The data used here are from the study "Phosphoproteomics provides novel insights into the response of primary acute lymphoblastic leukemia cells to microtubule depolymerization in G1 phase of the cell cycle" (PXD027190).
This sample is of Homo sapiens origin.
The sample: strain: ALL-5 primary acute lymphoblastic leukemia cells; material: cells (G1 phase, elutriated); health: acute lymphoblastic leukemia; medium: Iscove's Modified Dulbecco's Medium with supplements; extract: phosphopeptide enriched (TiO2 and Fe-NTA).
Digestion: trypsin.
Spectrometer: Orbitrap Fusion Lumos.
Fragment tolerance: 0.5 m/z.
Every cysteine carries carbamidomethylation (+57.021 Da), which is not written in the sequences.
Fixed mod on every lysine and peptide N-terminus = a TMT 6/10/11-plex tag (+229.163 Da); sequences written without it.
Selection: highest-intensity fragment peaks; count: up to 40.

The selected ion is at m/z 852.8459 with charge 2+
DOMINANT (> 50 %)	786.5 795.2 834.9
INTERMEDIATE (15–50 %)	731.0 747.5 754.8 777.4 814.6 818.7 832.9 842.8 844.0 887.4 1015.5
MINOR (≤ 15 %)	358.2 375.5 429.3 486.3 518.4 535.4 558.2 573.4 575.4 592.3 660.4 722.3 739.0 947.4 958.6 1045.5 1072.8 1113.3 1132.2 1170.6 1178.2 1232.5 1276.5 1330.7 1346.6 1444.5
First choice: QAGSSSAS(ph)QGCNNQ, probability 80% / QAGSSS(ph)ASQGCNNQ, probability 20%
Same sequence; the site is what is uncertain.
Source protein: MAP kinase-activated protein kinase 3 (MAPKAPK3, Q16644); Position in protein: 369-382; Neutral mass: 1703.677 Da
Labelled peaks for the first candidate: {"375.5": "y3", "535.4": "y4", "592.3": "y5", "887.4": "y7", "958.6": "y8", "1045.5": "y9", "1276.5": "y12", "358.2": "b1", "429.3": "b2", "486.3": "b3", "573.4": "b4", "660.4": "b5", "747.5": "b6", "1113.3": "b9", "1170.6": "b10", "1330.7": "b11", "1444.5": "b12", "518.4": "y4-NH3", "947.4": "y9-H3PO4", "1015.5": "b9-H3PO4", "1072.8": "b10-H3PO4", "1232.5": "b11-H3PO4", "1346.6": "b12-H3PO4", "844.0": "parent-H2O++"}